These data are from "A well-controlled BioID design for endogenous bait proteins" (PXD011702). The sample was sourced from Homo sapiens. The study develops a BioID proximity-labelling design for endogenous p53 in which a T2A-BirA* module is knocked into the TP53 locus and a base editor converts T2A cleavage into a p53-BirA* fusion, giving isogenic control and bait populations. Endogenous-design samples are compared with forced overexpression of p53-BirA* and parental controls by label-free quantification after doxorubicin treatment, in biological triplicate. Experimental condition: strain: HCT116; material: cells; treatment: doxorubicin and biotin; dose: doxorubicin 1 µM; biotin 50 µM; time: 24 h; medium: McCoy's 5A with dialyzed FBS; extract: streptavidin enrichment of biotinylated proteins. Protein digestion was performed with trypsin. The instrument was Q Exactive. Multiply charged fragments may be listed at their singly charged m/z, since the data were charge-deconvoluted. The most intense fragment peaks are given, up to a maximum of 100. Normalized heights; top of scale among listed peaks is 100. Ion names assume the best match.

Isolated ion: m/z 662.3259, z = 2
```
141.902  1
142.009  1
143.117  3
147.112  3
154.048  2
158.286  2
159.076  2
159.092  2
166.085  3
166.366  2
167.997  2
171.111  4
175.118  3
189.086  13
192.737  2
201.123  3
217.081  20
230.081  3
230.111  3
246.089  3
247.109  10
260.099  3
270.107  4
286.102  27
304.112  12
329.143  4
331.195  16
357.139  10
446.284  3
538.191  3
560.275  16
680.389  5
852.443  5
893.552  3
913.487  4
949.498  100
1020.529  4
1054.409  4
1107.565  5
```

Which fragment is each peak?
m/z 147.11: y1
m/z 159.08: SA internal
m/z 189.09: a2
m/z 201.12: SL internal
m/z 217.08: b2
m/z 270.11: PGD internal
m/z 286.10: b3-H2O
m/z 304.11: b3
m/z 357.14: b4-H2O
m/z 680.39: y6
m/z 852.44: y8
m/z 949.50: y9
m/z 1020.53: y10
m/z 1107.57: y11

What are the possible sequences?
SESAPGDFSLSVK (near certain, 99%)

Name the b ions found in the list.
b2 and b3.

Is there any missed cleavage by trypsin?
None present.

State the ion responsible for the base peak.
Ion: y9. m/z: 949.498. Corresponds to the last 9 residues (PGDFSLSVK), charge 1+.